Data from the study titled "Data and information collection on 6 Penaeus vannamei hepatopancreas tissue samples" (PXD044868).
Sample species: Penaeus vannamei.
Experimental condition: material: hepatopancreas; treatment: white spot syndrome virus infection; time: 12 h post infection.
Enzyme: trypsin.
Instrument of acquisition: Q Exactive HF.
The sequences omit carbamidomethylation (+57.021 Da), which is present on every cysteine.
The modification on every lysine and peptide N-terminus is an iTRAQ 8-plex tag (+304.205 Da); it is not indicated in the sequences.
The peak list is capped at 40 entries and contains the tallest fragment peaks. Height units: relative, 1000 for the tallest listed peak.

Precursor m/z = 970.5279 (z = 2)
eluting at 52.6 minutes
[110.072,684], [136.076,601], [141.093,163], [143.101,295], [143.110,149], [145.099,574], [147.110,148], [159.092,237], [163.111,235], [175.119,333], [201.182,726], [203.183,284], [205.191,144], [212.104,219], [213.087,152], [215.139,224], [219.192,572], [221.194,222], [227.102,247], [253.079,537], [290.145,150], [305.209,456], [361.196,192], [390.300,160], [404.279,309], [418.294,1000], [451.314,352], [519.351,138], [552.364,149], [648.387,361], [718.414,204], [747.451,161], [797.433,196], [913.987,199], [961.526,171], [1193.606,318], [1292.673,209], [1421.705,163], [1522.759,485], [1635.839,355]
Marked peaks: 418.294 (b1) | 1522.759 (y14) | 648.387 (b3) | 1193.606 (y11) | 1292.673 (y12) | 718.414 (y6) | 961.526 (prec-H2O 2+) | 1421.705 (y13) | 747.451 (b4) | 390.300 (a1) | 519.351 (b2)
Candidate: LTEVSTSAESEITRL
Confidence in the match: 0.85
Other candidates: none
Modifications: only the fixed ones; Calculated mass: 1939.0417 Da; Precursor mass error: -0.2 ppm; Bonds covered: 5 of 14; Protein's organism: Penaeus vannamei; Measured neutral mass: 1939.041 Da; Stretches of unproven order: S5-E9, S10-L15